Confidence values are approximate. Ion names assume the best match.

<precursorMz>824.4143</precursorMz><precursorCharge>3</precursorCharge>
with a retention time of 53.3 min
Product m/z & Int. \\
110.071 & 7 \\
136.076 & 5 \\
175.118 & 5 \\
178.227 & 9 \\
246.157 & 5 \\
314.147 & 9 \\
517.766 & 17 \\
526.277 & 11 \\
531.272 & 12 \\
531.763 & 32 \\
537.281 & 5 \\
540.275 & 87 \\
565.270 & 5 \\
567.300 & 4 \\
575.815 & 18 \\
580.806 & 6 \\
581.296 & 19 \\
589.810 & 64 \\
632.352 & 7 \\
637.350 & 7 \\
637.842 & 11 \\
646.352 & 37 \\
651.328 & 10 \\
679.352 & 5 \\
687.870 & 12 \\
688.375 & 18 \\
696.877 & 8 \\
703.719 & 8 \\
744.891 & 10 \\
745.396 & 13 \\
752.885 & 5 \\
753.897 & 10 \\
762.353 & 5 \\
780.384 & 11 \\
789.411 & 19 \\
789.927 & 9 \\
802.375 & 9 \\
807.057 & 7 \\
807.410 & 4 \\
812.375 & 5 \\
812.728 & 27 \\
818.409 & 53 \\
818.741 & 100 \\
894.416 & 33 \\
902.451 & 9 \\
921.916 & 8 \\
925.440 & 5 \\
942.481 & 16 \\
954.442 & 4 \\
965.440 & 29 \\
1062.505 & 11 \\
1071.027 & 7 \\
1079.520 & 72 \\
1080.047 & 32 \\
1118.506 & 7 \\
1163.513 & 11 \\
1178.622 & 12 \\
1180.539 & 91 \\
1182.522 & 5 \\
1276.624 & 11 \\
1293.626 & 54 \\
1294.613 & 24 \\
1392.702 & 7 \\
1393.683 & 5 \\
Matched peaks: immonium H at 110.07, immonium Y at 136.08, y1 at 175.12, y2 at 246.16, b3 at 314.15, b9-H2O 2+ at 531.27, b9-NH3 2+ at 531.76, y4 at 537.28, b9 2+ at 540.28, b10-H2O 2+ at 580.81, b10-NH3 2+ at 581.30, b10 2+ at 589.81, b11-H2O 2+ at 637.35, b11-NH3 2+ at 637.84, b11 2+ at 646.35, y5 at 651.33, b12-H2O 2+ at 687.87, b12-H2O 2+ iso1 at 688.38, b12 2+ at 696.88, b13-H2O 2+ at 744.89, b13-H2O 2+ iso1 at 745.40, b13 2+ at 753.90, y6-H2O at 762.35, b14 2+ at 789.41, precursor-H2O 3+ at 818.41, precursor-NH3 3+ at 818.74, y7 at 894.42, b16-NH3 2+ at 902.45, b8 at 942.48, y8 at 965.44, b9-NH3 at 1062.51, y18-NH3 2+ at 1071.03, y10-NH3 at 1163.51, b10 at 1178.62, y10 at 1180.54, y11 at 1293.63, y12 at 1392.70
Putative peptide: QGQPIRFDHVITNANENYQAR (confidence 99%)
Theoretical neutral mass: 2470.2102 Da; Cleavages seen: 12 of 20; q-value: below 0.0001; Order taken from the database: Q1-Q3, P4-D8, N15-E16, Y18-Q19

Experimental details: Enzymatic digestion was performed using trypsin. Fragmentation by HCD; spectra measured on Orbitrap Fusion Lumos.